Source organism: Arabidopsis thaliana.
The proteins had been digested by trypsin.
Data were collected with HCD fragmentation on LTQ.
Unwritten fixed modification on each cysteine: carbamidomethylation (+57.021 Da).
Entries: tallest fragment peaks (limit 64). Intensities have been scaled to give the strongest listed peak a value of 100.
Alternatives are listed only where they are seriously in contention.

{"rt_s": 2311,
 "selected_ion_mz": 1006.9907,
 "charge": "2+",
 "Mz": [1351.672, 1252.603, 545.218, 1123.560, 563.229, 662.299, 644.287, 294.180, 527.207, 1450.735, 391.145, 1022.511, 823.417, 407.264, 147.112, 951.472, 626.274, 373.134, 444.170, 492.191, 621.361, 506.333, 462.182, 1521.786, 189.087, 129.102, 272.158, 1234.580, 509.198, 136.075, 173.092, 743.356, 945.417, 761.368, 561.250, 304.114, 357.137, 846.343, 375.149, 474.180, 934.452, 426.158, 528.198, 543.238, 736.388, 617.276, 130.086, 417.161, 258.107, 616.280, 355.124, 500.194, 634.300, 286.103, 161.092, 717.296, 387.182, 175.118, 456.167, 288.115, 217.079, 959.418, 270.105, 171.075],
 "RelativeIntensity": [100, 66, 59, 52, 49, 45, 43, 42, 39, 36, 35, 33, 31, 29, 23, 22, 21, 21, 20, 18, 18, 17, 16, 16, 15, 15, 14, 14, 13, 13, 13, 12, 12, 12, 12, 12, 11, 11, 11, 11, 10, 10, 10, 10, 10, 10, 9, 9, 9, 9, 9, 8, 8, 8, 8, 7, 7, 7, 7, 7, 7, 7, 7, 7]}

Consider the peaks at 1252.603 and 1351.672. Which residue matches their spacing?
The gap amounts to 99.069; the matching residue is valine (V) at residue mass 99.068.

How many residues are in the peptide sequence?
19 residues.

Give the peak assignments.
y1-H2O at 129.102, y1-NH3 at 130.086, y1 at 147.112, a2 at 161.092, b2-H2O at 171.075, int(TA) at 173.092, b2 at 189.087, int(DT) at 217.079, b3-H2O at 258.107, int(TAV) at 272.158, int(SDT-H2O) at 286.103, y2 at 294.180, int(SDT) at 304.114, b4-H2O at 373.134, int(SDTA) at 375.149, b4 at 391.145, y3 at 407.264, int(SDDV) at 417.161, b5-H2O at 474.180, b5 at 492.191, y4 at 506.333, b6-H2O at 545.218, b6 at 563.229, y5 at 621.361, a7 at 634.300, b7-H2O at 644.287, b7 at 662.299, y6 at 736.388, b8-H2O at 743.356, b8 at 761.368, y7 at 823.417, y8-NH3 at 934.452, y8 at 951.472, y9 at 1022.511, y10 at 1123.560, y11 at 1252.603, y12 at 1351.672, y13 at 1450.735, y14 at 1521.786

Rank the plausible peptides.
TSSDTAVVETAQSDDVIFK
Confidence: confident, 99%
Also possible: none

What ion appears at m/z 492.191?
The ion observed at m/z 492.191 is b5. It represents the first 5 residues (TSSDT), charge 1+.

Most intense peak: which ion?
For m/z 1351.672, the assignment is y12: the last 12 residues (VETAQSDDVIFK), charge 1+.